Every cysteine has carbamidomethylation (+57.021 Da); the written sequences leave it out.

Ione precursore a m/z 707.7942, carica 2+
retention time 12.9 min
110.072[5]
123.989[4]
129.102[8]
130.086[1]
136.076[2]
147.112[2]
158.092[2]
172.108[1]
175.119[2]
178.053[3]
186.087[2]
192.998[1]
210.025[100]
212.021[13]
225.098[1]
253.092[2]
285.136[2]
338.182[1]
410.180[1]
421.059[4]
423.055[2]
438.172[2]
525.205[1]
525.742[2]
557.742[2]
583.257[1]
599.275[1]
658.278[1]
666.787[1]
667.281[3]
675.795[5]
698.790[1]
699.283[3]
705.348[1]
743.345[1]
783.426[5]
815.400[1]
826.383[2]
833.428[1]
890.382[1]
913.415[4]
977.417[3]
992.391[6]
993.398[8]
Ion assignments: 175.119 [y(1)]; 338.182 [y(2)]; 743.345 [y(5)]; 890.382 [y(6)]; 977.417 [y(7)]; 557.742 [y(8)++]; 186.087 [b(2)]; 438.172 [b(4)]; 525.205 [b(5)]; 826.383 [y(6)-CH4SO]; 913.415 [y(7)-CH4SO]; 525.742 [y(8)-CH4SO++]; 158.092 [a(2)]; 410.180 [a(4)]; 675.795 [prec-CH4SO++]; 698.790 [prec-H2O++]; 699.283 [prec-NH3++]; 110.072 [H immonium]; 136.076 [Y immonium]
Candidate: NADHSM[Oxidation]NYQYR, probable
Formula: C58H83N19O21S | Explained intensity: 20% | Backbone bonds with an ion: 7 of 10 | Protein: Interleukin enhancer-binding factor 3 (ILF3, Q12906) | Position in protein: 884-894 | Taxon: Homo sapiens | Precursor neutral mass: 1413.574 Da | Order not fixed by the main ion series: N1-A2, N7-Q9

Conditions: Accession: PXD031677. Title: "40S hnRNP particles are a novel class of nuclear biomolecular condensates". Taxonomy: Homo sapiens. For digestion, trypsin was used.